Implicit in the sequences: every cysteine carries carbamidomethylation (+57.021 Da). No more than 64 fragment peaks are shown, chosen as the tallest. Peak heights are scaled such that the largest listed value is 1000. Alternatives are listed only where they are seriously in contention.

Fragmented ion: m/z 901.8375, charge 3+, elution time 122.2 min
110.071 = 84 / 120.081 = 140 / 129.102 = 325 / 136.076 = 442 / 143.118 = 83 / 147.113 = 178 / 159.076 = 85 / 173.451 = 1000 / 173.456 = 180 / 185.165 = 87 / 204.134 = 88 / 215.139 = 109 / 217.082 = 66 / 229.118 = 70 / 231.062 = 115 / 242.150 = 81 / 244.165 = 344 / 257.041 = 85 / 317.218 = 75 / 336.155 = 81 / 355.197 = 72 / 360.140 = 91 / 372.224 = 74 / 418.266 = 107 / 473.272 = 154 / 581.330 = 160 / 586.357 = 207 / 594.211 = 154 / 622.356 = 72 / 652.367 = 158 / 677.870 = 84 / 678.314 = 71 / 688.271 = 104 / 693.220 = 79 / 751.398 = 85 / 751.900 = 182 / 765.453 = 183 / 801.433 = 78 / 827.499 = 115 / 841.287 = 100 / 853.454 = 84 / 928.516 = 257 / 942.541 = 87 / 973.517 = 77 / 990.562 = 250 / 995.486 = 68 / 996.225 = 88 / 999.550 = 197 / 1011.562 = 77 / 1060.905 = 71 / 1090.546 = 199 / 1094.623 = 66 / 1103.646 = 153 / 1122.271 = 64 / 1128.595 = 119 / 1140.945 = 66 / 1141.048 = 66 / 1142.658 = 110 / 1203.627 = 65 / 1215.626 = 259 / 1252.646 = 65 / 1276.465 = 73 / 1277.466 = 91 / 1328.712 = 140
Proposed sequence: FPLRVELSSLTEEVLYQILTQPK - firm, 99%
Mods: none | Precursor mass error: +0.4 ppm | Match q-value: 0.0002 | Protein's organism: Sulfurospirillum multivorans | Neutral mass: 2702.491 Da | Order not shown by the fragments: F1-S8, S9-L10, Q17-I18
Peak annotations:
m/z 147.113: y(1)
m/z 244.165: y(2)
m/z 372.224: y(3)
m/z 473.272: y(4)
m/z 586.357: y(5)
m/z 827.499: y(7)
m/z 990.562: y(8)
m/z 1103.646: y(9)
m/z 942.541: b(8)
m/z 1142.658: b(10)
m/z 622.356: b(11)^2
m/z 751.398: b(13)^2
m/z 129.102: y(1)-H2O
m/z 355.197: y(3)-NH3
m/z 1011.562: b(9)-H2O
m/z 677.870: b(12)-H2O^2
m/z 360.140: internal-TEE
m/z 120.081: imm F
m/z 136.076: imm Y

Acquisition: The study's record names Sulfurospirillum multivorans and Sulfurospirillum cavolei NBRC 109482. The sample: material: cells; extract: crude extract, short SDS gel cleanup. Protease for the digest: trypsin. The instrument was Orbitrap Fusion, and the fragmentation method was HCD.